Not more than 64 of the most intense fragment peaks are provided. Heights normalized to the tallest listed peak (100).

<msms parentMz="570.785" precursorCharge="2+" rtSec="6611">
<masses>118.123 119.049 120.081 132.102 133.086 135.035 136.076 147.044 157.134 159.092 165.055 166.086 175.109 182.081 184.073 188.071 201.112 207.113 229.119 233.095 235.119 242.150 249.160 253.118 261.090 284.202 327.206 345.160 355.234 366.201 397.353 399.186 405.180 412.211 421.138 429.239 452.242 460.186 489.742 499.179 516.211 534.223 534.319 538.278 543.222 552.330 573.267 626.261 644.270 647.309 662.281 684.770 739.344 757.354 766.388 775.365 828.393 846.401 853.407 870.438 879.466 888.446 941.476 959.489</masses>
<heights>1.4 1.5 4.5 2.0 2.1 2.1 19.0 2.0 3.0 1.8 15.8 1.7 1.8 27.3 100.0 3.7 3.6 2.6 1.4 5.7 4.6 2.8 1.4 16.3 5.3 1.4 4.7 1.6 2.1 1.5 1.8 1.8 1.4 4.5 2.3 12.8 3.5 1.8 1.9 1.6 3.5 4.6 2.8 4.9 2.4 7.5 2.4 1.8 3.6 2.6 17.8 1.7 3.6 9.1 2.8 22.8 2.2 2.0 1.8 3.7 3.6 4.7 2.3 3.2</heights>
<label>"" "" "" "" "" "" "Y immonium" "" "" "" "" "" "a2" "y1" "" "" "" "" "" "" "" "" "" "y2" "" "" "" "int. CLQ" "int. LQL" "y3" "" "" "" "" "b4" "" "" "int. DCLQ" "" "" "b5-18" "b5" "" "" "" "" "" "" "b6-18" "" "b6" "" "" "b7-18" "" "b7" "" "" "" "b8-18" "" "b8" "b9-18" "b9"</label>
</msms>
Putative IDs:
* TTDCLQLLAY: low, 50%
* TTDCLQILAY: low, 50%
The I/L forms fit the peaks equally well.
Precursor neutral mass: 1139.555 Da

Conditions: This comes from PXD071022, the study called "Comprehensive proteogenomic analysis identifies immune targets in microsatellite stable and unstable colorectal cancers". The sample analysed here came from Homo sapiens. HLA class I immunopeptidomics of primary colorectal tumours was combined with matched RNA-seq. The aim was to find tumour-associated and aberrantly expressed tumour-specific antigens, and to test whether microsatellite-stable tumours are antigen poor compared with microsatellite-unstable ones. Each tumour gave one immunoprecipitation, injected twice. Recorded for this sample: material: primary tumor tissue (rectum); clinical group: rectum adenocarcinoma; extract: HLA class I peptides (W6/32 immunoprecipitation). The samples were not digested with a protease. Acquisition was done on Orbitrap Ascend.